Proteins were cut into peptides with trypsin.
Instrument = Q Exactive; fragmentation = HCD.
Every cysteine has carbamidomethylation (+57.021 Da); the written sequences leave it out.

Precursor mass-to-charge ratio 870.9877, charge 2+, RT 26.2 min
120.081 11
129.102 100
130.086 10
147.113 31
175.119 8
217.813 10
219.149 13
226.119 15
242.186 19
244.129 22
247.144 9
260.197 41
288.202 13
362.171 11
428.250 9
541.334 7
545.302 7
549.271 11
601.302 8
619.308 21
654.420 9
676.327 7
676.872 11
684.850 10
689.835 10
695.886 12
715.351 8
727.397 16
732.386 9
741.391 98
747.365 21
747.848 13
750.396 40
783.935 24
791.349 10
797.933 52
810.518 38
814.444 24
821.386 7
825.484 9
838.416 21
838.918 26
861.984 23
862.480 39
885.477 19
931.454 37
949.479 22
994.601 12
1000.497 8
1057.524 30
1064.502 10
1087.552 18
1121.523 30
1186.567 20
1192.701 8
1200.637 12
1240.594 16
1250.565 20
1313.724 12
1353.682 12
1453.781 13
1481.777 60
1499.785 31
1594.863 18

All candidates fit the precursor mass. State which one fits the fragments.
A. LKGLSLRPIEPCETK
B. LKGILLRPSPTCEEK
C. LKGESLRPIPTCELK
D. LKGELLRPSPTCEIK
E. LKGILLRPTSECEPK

Which one? D, LKGELLRPSPTCEIK. Matches (b and y ions) = 7 for A, 7 for B, 17 for C, 23 for D and 7 for E.

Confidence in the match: very strong
Peak labels: 129.102 y1-H2O | 130.086 y1-NH3 | 147.113 y1 | 242.186 b2 | 260.197 y2 | 428.250 b4 | 541.334 b5 | 549.271 y4 | 654.420 b6 | 676.872 b12 2+ | 732.386 b13-H2O 2+ | 741.391 b13 2+ | 747.365 y6 | 750.396 y13 2+ | 797.933 b14 2+ | 810.518 b7 | 814.444 y14 2+ | 861.984 parent-H2O 2+ | 862.480 parent-NH3 2+ | 931.454 y8 | 994.601 b9 | 1087.552 y9 | 1192.701 b11 | 1200.637 y10 | 1313.724 y11 | 1453.781 a13 | 1481.777 b13 | 1499.785 y13 | 1594.863 b14